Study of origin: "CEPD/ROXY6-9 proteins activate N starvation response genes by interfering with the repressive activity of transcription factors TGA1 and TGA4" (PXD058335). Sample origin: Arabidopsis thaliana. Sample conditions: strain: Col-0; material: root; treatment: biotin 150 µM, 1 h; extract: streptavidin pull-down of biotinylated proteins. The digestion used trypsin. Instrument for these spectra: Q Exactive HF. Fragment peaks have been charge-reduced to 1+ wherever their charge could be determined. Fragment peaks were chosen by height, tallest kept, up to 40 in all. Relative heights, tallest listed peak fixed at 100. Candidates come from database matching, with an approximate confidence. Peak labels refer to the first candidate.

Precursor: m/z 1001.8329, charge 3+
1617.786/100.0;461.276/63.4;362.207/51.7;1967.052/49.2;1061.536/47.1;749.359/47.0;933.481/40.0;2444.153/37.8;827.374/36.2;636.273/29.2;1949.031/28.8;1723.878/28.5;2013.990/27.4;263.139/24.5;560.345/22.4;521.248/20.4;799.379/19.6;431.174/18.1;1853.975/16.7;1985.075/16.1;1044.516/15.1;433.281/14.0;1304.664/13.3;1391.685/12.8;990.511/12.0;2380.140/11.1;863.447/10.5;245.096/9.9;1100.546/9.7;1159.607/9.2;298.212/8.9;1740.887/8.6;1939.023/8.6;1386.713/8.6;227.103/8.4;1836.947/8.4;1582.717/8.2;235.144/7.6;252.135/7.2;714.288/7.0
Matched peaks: 521.248 (y3 +W[+31.9898]QR); 636.273 (y4 +D); 749.359 (y5 +L); 933.481 (y7 +AI); 1061.536 (y8 +Q); 1304.664 (y11 +GSV); 1391.685 (y12 +S); 1617.786 (y14 +PE); 2013.990 (y18); 1100.546 (y19++ +W); 2444.153 (y21 +PM[+15.9949]); 263.139 (b2 +VY); 362.207 (b3 +V); 461.276 (b4 +V); 560.345 (b5 +V); 990.511 (b8 +PM[+15.9949]W); 1386.713 (b12); 1044.516 (y8-NH3); 235.144 (a2); 433.281 (a4); 227.103 (internal PE); 245.096 (internal PM[+15.9949]); 298.212 (internal VVV); 431.174 (internal PM[+15.9949]W); 714.288 (internal PM[+15.9949]WPEG)
Interpretation: VYVVVPM[+15.9949]WPEGLPESGSVQAILDW[+31.9898]QR (favoured, 70%) / VYVVVPMW[+15.9949]PEGLPESGSVQAILDW[+31.9898]QR (outside chance, 15%)
The fragments leave the site open.
Observed mass: 3002.477 Da